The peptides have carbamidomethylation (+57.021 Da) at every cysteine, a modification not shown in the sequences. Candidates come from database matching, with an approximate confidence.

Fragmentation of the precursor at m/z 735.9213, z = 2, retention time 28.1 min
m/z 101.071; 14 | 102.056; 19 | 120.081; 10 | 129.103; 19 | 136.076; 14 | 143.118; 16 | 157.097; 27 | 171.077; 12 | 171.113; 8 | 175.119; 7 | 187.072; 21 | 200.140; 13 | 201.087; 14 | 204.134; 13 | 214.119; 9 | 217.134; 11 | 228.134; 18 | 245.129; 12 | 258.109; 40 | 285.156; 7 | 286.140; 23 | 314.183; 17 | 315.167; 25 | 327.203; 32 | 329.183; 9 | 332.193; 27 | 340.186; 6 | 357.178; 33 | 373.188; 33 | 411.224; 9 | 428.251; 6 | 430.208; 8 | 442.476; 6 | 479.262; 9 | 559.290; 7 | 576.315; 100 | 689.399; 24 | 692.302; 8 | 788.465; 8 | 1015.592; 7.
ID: VGEAVNLVIPFQGK (firm, 99%)
PTMs: none; Formula: C68H111N17O19; Theoretical neutral mass: 1469.8242 Da; Bonds covered: 10 of 13; Taxon: Mus musculus; Precursor neutral mass: 1469.828 Da
Peak labels:
immonium Q	101.07
immonium E	102.06
immonium F	120.08
a2	129.10
int AV-CO	143.12
b2	157.10
int AV	171.11
int GE	187.07
int NL-CO	200.14
int EA	201.09
y2	204.13
int VN	214.12
int PF-CO	217.13
int NL	228.13
int PF	245.13
int GEA	258.11
int AVN	285.16
b3	286.14
y3-H2O	314.18
y3-NH3	315.17
int VNL	327.20
a4	329.18
y3	332.19
b4	357.18
int PFQ	373.19
int PFQG	430.21
y4	479.26
y5-NH3	559.29
y5	576.32
y6	689.40
y7	788.47
y9	1015.59

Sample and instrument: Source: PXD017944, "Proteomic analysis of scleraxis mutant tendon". Organism: Mus musculus. Sample details: material: plantaris tendon; genotype: wild type; treatment: mechanical overload; time: 14 days overload; extract: 4 M guanidine-HCl soluble fraction. For digestion, trypsin was used. The experiment used Q Exactive as its mass spectrometer.